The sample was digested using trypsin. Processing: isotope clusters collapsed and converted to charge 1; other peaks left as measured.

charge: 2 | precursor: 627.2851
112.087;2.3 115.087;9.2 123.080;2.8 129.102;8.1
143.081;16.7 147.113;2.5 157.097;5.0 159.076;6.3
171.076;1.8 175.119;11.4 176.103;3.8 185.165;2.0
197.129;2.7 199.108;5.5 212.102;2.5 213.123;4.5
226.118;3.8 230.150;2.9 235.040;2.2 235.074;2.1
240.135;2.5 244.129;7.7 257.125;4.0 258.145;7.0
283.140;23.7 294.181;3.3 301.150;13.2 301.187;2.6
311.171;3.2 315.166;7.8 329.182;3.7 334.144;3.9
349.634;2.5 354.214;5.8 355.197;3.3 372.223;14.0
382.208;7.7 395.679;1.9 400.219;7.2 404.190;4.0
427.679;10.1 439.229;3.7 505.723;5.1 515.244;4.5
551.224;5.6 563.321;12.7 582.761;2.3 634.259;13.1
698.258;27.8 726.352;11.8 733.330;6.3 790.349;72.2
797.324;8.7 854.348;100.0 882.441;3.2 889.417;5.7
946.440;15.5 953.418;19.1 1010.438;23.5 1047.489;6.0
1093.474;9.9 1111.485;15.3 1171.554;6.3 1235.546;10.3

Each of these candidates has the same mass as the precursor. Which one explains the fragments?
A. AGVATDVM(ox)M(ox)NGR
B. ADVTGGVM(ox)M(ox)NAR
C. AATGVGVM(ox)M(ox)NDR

Pick C, AATGVGVM(ox)M(ox)NDR. How many b and y ions match? 5 for A, 1 for B and 15 for C.

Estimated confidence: near certain, 99%
Explained peaks:
- y7, 854.348
- y7-CH4SO, 790.349
- y5, 698.258
- b4-H2O, 283.140
- y9, 1010.438
- y8, 953.418
- b2, 143.081
- y9-CH4SO, 946.440
- y10, 1111.485
- a5, 372.223
- b4, 301.150
- y5-CH4SO, 634.259
- y1, 175.119
- y7++, 427.679
- y10-H2O, 1093.474
- a2, 115.087
- y6, 797.324
- internal GV-CO, 129.102
- internal TGVG, 315.166
- b5-H2O, 382.208
- b3, 244.129
- b5, 400.219
- internal TGV, 258.145
- internal TG, 159.076
- y6-CH4SO, 733.330
- y10-CH4SO, 1047.489
- y8-CH4SO, 889.417
- y4, 551.224
- y9++, 505.723
- internal GV, 157.097
- y3, 404.190
- b3-H2O, 226.118
- internal ATGV, 329.182
- b6-H2O, 439.229
- internal TGV-H2O, 240.135
- y11-H2O++, 582.761
- imm(R-NH3), 112.087
- y7-CH4SO++, 395.679